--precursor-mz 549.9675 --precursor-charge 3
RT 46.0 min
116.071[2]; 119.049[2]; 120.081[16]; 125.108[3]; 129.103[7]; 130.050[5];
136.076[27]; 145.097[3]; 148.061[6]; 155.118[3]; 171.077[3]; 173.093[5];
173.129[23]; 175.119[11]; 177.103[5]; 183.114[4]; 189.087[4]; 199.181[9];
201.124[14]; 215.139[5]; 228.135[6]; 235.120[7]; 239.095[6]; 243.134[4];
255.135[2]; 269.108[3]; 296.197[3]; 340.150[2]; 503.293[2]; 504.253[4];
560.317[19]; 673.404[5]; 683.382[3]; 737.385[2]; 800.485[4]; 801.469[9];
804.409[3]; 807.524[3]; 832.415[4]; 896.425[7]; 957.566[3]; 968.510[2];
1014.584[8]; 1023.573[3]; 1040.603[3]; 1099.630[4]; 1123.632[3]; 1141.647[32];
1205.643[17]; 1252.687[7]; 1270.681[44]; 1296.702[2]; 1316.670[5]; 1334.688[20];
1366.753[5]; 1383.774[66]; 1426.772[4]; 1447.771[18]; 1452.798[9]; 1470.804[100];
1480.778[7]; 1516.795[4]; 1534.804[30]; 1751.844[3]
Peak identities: y1 at 175.12, y4 at 503.29, y5 at 560.32, y6 at 673.40, y8 at 957.57, y10 at 1205.64, y11 at 1334.69, y12 at 1447.77, y13 at 1534.80, b2 at 201.12, b13^2+ at 737.39, y9-CH4SO at 1040.60, y10-CH4SO at 1141.65, y11-CH4SO at 1270.68, y11-H2O at 1316.67, y12-CH4SO at 1383.77, y13-CH4SO at 1470.80, y13-H2O at 1516.80, b2-H2O at 183.11, b3-H2O at 296.20, a2 at 173.13
Hits: {"LSLETM(ox)RQLGSLQR": 0.99}
Calculated mass: 1646.8774 Da
Matched intensity: 65%
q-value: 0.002
Protein match: Ameloblastin (AMBN, Q9NP70)
Protein's organism: Homo sapiens
Residues whose order the peaks leave open: T5-M6, R7-Q8, S11-Q13

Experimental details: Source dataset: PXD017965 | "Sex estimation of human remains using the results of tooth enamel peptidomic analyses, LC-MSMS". Biological source: Homo sapiens. Experimental condition: material: tooth enamel (archaeological remains). Undigested sample; no protease applied. The mass spectrometer was Q Exactive.